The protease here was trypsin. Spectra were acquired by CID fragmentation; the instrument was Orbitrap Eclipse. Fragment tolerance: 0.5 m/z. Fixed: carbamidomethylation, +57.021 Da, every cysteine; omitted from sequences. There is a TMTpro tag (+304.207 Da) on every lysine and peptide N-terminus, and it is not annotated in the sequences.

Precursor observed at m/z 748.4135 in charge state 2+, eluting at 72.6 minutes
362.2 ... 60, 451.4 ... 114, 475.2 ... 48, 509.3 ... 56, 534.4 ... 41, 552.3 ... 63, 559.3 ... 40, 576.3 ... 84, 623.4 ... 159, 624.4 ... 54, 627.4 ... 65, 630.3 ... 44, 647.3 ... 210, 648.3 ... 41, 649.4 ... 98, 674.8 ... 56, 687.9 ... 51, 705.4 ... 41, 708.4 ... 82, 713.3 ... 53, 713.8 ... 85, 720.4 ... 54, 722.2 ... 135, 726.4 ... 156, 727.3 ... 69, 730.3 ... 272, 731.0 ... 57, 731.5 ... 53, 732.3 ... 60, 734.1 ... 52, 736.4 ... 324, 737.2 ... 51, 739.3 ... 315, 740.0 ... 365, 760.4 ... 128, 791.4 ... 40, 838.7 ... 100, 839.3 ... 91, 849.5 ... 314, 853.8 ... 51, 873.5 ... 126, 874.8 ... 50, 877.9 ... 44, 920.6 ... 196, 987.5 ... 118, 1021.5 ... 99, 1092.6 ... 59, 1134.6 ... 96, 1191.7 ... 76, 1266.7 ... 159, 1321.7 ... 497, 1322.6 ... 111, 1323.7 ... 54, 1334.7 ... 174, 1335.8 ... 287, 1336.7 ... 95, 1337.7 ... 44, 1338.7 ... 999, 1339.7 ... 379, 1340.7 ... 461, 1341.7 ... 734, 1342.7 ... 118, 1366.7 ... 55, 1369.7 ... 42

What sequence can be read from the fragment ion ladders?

The precursor at m/z 748.4135 with charge 2+ has a neutral mass of 1494.812 Da.

y ladder, read from the C-terminal end, beginning with water plus a proton (19.018):
y ion 475.2: +456.2 = an unassigned stretch
y ion 576.3: +101.1 = T
y ion 647.3: +71.0 = A
y ion 760.4: +113.1 = L/I
y ion 873.5: +113.1 = L/I
y ion 987.5: +114.0 = N
y ion 1134.6: +147.1 = F
Difference between MH+ and the last y ion: 361.2 = G with the terminal +304.21

b series | from N-terminus | start H+ (1.007):
b1 362.2: +361.2 = G with the terminal +304.21
b2 509.3: +147.1 = F
b3 623.4: +114.1 = N
b4 736.4: +113.0 = L/I
b5 849.5: +113.1 = L/I
b6 920.6: +71.1 = A
b7 1021.5: +100.9 = T
b8 1092.6: +71.1 = A
b10 1321.7: +229.1 = a gap consistent with D + N, or Q + T
Subtracting water and the last b ion from MH+: 156.1 = R

Reading, N- to C-terminus: GFNLLATA<229.1>R (unresolved stretches are given as masses). Mass does not tell L from I, so L stands for either.

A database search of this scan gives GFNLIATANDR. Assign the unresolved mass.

ND weighs 229.070, for the gap of 229.1.
Whole peptide: calculated 1494.812 Da, measured 1494.812.

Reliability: very strong, 99%
Labelled peaks: 362.2 [b1]; 475.2 [y4]; 509.3 [b2]; 559.3 [y5-NH3]; 576.3 [y5]; 623.4 [b3]; 624.4 [b3 13C]; 630.3 [y6-NH3]; 647.3 [y6]; 648.3 [y6 13C]; 736.4 [b4]; 739.3 [p-H2O(2+)]; 760.4 [y7]; 849.5 [b5]; 873.5 [y8]; 920.6 [b6]; 987.5 [y9]; 1021.5 [b7]; 1092.6 [b8]; 1134.6 [y10]; 1321.7 [b10]; 1322.6 [b10 13C]